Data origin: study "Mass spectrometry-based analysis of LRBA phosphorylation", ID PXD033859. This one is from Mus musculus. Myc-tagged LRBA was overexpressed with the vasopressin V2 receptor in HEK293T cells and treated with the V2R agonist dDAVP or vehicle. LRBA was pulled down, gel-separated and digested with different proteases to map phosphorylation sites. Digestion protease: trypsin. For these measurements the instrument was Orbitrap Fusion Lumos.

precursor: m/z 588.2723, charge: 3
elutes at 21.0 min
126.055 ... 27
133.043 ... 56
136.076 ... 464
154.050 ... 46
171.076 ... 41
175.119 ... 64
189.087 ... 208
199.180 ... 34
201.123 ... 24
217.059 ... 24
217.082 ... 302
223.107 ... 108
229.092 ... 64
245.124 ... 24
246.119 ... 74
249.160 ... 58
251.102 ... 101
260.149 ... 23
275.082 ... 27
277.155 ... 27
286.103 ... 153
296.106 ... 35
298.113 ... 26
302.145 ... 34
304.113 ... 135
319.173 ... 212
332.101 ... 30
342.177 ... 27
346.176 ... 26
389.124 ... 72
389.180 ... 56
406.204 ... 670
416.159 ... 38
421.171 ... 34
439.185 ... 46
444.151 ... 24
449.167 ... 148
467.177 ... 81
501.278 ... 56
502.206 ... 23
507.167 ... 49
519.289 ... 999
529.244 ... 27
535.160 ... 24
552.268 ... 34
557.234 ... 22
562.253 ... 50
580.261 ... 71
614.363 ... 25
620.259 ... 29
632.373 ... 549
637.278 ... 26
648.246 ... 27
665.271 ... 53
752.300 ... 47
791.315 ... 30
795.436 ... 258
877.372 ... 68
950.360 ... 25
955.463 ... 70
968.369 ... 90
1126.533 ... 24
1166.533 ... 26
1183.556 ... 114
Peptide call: SESYIGGNC(+57.02)YILSGSR
Certainty: 0.99
Modified residues: carbamidomethylation on C9
Formula: C74H115N21O27S
Calculated monoisotopic mass: 1761.7992 Da
Precursor error: -2.3 ppm
Explained intensity: 88%
Bond coverage: 12 of 15
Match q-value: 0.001
Neutral mass: 1761.795 Da
Order not shown by the fragments: S1-E2, G7-N8, G14-S15
Fragment assignments:
133.04	imm(C(cam))
136.08	imm(Y)
175.12	y1
189.09	a2
201.12	internal LS
217.08	b2
223.11	internal SY-CO
229.09	internal GGN
245.12	y2-NH3
249.16	internal YI-CO
251.10	internal SY
260.15	y5++
275.08	internal NC(+57.02)
277.16	internal YI
286.10	b3-H2O
302.15	y3-NH3
304.11	b3
319.17	y3
332.10	internal GNC(+57.02)
342.18	internal IGGN
389.12	internal GGNC(+57.02)
389.18	y4-NH3
406.20	y4
439.19	a4
449.17	b4-H2O
467.18	b4
501.28	y5-H2O
519.29	y5
552.27	a5
562.25	b5-H2O
580.26	b5
614.36	y6-H2O
632.37	y6
637.28	b6
791.32	b8-NH3
795.44	y7
950.36	b9-H2O
955.46	y8
968.37	b9
1126.53	y10
1166.53	y11-NH3
1183.56	y11